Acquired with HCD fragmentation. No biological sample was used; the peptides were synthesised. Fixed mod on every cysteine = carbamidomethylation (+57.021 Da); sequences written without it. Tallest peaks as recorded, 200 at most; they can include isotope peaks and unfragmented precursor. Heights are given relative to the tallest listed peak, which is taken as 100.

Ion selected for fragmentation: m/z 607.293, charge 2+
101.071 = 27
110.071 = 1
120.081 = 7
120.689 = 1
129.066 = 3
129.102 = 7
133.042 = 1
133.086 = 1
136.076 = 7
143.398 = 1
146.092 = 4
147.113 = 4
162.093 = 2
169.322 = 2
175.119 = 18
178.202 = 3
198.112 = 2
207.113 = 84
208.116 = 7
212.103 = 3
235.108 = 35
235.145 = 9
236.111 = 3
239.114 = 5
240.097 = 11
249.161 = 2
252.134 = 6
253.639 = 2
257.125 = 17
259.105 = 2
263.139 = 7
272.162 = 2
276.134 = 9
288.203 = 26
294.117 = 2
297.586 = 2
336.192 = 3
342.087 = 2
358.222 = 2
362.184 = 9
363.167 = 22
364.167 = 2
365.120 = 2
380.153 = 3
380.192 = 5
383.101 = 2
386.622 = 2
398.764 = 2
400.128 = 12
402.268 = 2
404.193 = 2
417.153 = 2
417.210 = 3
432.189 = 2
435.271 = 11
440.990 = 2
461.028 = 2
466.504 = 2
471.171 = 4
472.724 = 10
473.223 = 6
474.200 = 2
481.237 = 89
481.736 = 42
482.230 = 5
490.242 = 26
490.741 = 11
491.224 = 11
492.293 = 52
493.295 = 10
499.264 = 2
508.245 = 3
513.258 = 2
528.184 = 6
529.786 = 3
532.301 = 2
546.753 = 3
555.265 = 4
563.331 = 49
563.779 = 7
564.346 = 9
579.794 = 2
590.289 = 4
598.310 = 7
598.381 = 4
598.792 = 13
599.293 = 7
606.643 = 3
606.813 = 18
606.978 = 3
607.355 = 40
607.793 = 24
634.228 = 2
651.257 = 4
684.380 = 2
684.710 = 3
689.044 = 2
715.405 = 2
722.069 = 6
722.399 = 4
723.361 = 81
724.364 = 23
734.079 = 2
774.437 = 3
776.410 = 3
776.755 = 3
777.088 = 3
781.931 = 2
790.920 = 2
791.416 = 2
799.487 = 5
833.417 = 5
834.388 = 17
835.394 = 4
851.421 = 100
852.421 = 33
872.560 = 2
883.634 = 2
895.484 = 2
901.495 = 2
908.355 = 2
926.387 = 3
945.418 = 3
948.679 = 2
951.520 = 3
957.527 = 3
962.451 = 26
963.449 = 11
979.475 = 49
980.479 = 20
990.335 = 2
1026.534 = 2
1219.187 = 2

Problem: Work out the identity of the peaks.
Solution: y1 +R at 175.12 | y2 +I at 288.20 | y3 +F at 435.27 | y4 +G at 492.29 | y5 +A at 563.33 | y6 +C at 723.36 | y6^2 at 362.18 | y7 +Q at 851.42 | y8 +Q at 979.48 | y8^2 at 490.24 | y9^2 +F at 563.78 | b2 +SF at 235.11 | b3 +Q at 363.17 | b4 +Q at 491.22 | b5 +C at 651.26 | b8 +AGF at 926.39 | y7-17 at 834.39 | y8-17 at 962.45 | y9-17^2 at 555.27 | b4-17 at 474.20 | b5-17 at 634.23 | a2 at 207.11 | internal AG at 129.07 | internal QQ at 257.13 | internal FQ at 276.13 | internal FQQ at 404.19 | internal QQC at 417.15 | Q immonium at 101.07 | F immonium at 120.08 | C(cam) immonium at 133.04 | a2 M+1 at 208.12 | b2 M+1 at 236.11 | b3 M+1 at 364.17 | y8^2 M+1 at 490.74 | y4 M+1 at 493.30 | y6 M+1 at 724.36 | y7-17 M+1 at 835.39 | y7 M+1 at 852.42 | y8-17 M+1 at 963.45 | y8 M+1 at 980.48

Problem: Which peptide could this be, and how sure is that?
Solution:
#1 SFQQCAGFIR (very high)

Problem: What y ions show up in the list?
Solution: y1, y2, y3, y4, y5, y6, y7, y8 and y9.

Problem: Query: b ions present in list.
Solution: b2, b3, b4, b5 and b8.

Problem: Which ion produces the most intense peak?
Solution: m/z 851.421 is labelled y7, which refers to the last 7 residues (QCAGFIR), charge 1+.